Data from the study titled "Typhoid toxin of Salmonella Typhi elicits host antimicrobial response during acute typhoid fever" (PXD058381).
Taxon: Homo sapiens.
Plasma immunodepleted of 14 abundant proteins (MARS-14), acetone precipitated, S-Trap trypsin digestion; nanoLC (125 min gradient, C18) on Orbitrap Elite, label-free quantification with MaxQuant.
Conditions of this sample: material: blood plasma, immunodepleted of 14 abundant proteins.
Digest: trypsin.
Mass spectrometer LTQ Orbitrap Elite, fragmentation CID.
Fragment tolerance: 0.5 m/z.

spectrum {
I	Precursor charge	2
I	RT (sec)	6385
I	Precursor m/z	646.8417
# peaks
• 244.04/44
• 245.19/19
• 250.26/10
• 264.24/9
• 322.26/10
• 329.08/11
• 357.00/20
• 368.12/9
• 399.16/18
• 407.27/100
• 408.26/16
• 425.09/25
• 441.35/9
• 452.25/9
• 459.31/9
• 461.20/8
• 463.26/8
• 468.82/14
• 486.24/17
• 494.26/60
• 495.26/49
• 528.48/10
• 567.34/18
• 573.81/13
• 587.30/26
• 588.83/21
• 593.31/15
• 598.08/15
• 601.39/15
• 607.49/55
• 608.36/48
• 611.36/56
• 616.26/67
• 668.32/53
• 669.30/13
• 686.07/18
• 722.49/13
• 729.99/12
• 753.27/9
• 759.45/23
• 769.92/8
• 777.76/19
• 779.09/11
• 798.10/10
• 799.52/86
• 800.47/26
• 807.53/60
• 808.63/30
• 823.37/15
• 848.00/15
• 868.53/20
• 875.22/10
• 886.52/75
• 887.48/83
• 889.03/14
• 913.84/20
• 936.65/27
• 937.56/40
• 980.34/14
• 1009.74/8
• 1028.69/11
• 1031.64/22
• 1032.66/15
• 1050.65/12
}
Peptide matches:
1) (fo)-TNLESILSYPK: moderate, 80%
2) something unlisted: very weak, 20%
Interpreted peaks:
- 244.04: b2 or y2
- 407.27: y3
- 408.26: y3 M+1
- 468.82: y8^2
- 486.24: b4
- 494.26: y4
- 607.49: y5
- 668.32: b6-H2O
- 669.30: b6-H2O M+1
- 799.52: b7
- 800.47: b7 M+1
- 807.53: y7
- 808.63: y7 M+1
- 868.53: b8-H2O
- 886.52: b8
- 936.65: y8
- 1031.64: b9-H2O or y9-H2O